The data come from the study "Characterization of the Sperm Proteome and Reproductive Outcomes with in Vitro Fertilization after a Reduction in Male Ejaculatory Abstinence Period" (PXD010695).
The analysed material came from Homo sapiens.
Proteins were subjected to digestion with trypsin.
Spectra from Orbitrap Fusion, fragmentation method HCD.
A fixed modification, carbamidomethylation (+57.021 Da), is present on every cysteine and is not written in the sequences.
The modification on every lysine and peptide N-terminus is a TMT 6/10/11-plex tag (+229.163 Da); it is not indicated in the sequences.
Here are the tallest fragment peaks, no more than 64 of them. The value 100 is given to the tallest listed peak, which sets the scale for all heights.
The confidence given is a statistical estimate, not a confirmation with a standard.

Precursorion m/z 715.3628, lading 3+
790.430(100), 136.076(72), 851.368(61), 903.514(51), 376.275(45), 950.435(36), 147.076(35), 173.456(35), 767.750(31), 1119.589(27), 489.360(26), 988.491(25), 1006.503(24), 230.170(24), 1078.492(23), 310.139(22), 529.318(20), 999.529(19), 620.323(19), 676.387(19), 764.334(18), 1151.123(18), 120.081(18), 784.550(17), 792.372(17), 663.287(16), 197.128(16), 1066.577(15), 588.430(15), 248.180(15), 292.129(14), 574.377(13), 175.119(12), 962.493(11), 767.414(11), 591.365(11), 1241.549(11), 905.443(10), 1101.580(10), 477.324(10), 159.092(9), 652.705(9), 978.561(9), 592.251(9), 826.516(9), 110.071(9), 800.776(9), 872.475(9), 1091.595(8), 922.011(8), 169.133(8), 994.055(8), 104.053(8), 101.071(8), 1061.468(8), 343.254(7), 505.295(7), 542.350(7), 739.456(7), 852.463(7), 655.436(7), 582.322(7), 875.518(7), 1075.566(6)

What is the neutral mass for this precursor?
2143.067 Da, found by subtracting 1.00728 from the m/z and multiplying the difference by 3.

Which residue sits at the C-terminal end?
The residue is arginine (R).

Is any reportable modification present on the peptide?
Nope.

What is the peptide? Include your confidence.
LADFNIYQVSTAEQCR
Match confidence: 0.99

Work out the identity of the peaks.
101.071: imm. Q; 120.081: imm. F; 136.076: imm. Y; 175.119: y1; 230.170: intact tag; 292.129: int YQ; 343.254: b1; 529.318: b3; 592.251: y4; 663.287: y5; 676.387: b4; 764.334: y6; 790.430: b5; 851.368: y7; 875.518: a6; 903.514: b6; 950.435: y8; 1061.468: y9-NH3; 1066.577: b7; 1078.492: y9; 1241.549: y10

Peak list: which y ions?
y1, y4, y5, y6, y7, y8, y9 and y10.

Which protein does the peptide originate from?
Bridge-like lipid transfer protein family member 3B (BLTP3B, A0JNW5), residues 462 to 477.

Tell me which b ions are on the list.
b1, b3, b4, b5, b6 and b7.

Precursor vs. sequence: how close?
By calculation the m/z is 715.3596, which means an error of +4.4 ppm.